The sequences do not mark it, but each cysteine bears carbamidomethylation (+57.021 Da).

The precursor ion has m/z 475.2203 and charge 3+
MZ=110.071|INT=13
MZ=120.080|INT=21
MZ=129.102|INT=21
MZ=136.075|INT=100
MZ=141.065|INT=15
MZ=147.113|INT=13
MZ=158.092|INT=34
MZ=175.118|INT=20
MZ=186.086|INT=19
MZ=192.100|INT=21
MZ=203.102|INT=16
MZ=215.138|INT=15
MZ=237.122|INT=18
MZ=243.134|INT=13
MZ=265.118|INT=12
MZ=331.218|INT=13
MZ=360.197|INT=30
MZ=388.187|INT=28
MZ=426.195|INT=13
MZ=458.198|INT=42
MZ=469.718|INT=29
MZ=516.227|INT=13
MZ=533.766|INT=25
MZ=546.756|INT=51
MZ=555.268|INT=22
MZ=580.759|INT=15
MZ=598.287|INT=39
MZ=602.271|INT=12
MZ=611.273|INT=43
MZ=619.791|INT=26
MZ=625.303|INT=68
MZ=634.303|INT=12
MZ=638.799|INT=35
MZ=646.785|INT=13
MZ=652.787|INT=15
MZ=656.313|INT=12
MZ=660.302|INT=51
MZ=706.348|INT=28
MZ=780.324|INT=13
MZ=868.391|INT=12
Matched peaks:
136.075,immonium Y
158.092,a2
175.118,y1
186.086,b2
331.218,y2
388.187,y6²⁺
469.718,y7²⁺
546.756,y8-NH3²⁺
555.268,y8²⁺
611.273,y9-NH3²⁺
619.791,y9²⁺
Ranking:
* NAEK[+43.0058]YAEEDRR 90%
Elemental formula: C57H90N20O23
Theoretical neutral mass: 1422.6488 Da
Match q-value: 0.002
Protein match: Stress-70 protein, mitochondrial (HSPA9, P38646)
Residues: 564-574
Organism: Homo sapiens
Precursor neutral mass: 1422.639 Da
Residues whose order the peaks leave open: N1-A2, A6-D9

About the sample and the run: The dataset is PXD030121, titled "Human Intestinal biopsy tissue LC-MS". Organism(s): Homo sapiens. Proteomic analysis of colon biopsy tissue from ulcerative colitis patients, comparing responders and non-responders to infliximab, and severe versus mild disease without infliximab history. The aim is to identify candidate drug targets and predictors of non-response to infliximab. Sample details: material: colon biopsy tissue; clinical group: severe ulcerative colitis; treatment: none (no infliximab history). Digestion: trypsin. MS/MS on Orbitrap Exploris 480, fragmentation by HCD.